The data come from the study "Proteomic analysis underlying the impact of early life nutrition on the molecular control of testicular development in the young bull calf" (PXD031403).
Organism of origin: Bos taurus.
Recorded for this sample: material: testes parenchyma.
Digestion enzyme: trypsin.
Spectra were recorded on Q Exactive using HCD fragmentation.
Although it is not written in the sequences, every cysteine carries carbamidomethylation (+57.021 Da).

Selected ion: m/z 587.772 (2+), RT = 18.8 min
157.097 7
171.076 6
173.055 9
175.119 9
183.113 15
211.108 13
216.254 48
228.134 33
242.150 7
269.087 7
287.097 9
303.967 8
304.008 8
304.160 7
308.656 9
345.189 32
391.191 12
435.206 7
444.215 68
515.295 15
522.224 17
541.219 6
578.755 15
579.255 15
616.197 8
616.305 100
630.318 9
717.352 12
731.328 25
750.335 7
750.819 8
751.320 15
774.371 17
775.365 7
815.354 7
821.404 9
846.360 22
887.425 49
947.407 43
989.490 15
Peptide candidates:
#1 LNTDDPQSER | 99%
Modified residues: none | Elemental formula: C46H75N15O21 | Backbone bonds with an ion: 7 of 9 | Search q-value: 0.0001 | From protein: Dehydrogenase/reductase SDR family member 12 (DHRS12, A6QP05)
Marked peaks:
- 175.119: y1
- 211.108: b2-NH3
- 228.134: b2
- 304.160: y2
- 308.656: y5++
- 391.191: y3
- 444.215: b4
- 522.224: y9-H2O++
- 541.219: b5-H2O
- 579.255: precursor-NH3++
- 616.305: y5
- 731.328: y6
- 846.360: y7
- 947.407: y8